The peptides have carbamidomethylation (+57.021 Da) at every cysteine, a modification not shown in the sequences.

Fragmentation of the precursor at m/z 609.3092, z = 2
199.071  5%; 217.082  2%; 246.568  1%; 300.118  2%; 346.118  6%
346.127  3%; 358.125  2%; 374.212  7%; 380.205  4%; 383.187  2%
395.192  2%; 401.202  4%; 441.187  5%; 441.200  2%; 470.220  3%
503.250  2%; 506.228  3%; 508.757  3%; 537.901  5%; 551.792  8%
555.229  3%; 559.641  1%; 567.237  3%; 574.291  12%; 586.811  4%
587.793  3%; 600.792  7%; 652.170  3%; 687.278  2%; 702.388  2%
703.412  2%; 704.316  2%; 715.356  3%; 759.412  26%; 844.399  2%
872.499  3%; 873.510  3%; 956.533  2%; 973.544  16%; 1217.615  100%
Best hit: DETIGKAEAQR
Posterior probability: 0.99
Theoretical neutral mass: 1216.6048 Da
Protein: Flotillin (SAMN05444388_10855, A0A1M5R9L7)
Residues: 253-263
Taxon: Flavobacterium johnsoniae
Measured neutral mass: 1216.604 Da
Residues the ladder does not order: A9-R11
Annotation: y7 (759.412) | y9 (973.544) | y5 (574.291) | y10²⁺ (551.792) | y3 (374.212) | precursor-NH3²⁺ (600.792) | y7²⁺ (380.205) | ETIG internal (401.202) | b3 (346.127) | b7 (715.356) | y8 (872.499) | a2 (217.082) | y4 (503.250) | b8 (844.399) | y9-NH3 (956.533) | y6 (702.388) | b4-H2O (441.200)

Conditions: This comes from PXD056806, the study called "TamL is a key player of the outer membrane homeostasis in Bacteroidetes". The analysed material came from Flavobacterium johnsoniae. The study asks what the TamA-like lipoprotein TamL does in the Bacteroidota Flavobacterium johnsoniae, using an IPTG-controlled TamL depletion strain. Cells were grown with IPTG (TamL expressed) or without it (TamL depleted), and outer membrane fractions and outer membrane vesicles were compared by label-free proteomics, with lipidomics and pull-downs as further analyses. The sample: medium: CYE medium. Digested with trypsin. Spectra were acquired on timsTOF Pro.